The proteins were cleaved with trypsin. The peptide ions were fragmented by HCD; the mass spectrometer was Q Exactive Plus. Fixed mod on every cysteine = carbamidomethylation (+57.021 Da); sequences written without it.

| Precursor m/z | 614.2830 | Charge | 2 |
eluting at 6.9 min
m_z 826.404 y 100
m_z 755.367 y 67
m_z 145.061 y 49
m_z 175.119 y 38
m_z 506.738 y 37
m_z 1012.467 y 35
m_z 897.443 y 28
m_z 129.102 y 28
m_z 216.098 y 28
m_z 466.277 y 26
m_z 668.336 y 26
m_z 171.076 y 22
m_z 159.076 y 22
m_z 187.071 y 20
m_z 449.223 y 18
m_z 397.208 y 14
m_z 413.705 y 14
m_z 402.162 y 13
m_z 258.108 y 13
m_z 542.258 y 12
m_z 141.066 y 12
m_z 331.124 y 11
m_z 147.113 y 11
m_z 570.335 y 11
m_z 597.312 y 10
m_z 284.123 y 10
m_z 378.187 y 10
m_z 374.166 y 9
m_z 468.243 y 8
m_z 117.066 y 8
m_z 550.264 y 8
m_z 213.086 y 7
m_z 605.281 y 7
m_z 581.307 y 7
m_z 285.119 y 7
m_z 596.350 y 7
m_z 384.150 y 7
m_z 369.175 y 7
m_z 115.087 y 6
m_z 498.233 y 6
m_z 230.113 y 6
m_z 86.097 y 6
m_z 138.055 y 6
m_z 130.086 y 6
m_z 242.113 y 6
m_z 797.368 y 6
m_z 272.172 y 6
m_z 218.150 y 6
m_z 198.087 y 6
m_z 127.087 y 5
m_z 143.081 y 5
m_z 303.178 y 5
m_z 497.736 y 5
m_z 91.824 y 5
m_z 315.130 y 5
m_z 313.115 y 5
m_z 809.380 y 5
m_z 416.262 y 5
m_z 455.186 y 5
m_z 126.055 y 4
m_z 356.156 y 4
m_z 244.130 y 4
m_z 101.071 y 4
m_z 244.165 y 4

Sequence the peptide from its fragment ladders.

At charge 2+, a precursor m/z of 614.2830 gives a neutral mass of 1226.551 Da.

y ions read from the C-terminal end; the starting point is water plus a proton (19.018):
y1 175.119: +156.101 = R
y3 466.277: +291.158 = a gap, perhaps K + Y
y4 581.307: +115.030 = D
y5 668.336: +87.029 = S
y6 755.367: +87.031 = S
y7 826.404: +71.037 = A
y8 897.443: +71.039 = A
y9 1012.467: +115.024 = tentatively D
From the last y ion up to MH+: 215.09 = a gap, perhaps N + T, or Q + S

Start at 1.007 (a proton) and follow the b series from the N-terminus:
b2 145.061: +144.054 = a gap, perhaps G + S
b3 216.098: +71.037 = A
b4 331.124: +115.026 = tentatively D
b5 402.162: +71.038 = A

The steps fix <gap 144.054>A<gap 115.026>AASSD<gap 291.158>R, where a mass stands for residues that they leave open.

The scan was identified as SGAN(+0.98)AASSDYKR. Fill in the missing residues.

144.054 Da is SG, whose residues add up to 144.053.
115.026 Da is N(+0.98), whose residues add up to 115.027.
291.158 Da is YK, whose residues add up to 291.158.
Its calculated mass is 1226.553 Da, and the precursor gives 1226.551.

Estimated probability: 99%
Fragment annotation: 175.119 y1, 466.277 y3, 581.307 y4, 668.336 y5, 755.367 y6, 378.187 y6(2+), 826.404 y7, 413.705 y7(2+), 897.443 y8, 449.223 y8(2+), 1012.467 y9, 506.738 y9(2+), 542.258 y10(2+), 145.061 b2, 216.098 b3, 331.124 b4, 402.162 b5, 809.380 y7-NH3, 497.736 y9-H2O(2+), 198.087 b3-H2O, 313.115 b4-H2O, 384.150 b5-H2O, 455.186 b6-H2O, 117.066 a2, 374.166 a5, 605.281 p-H2O(2+), 115.087 internal AA-CO, 141.066 internal AS-H2O, 143.081 internal AA, 159.076 internal AS, 187.071 internal AN(+0.98), 230.113 internal AAS, 258.108 internal AN(+0.98)A, 315.130 internal GAN(+0.98)A, 498.233 y9-H2O(2+) 13C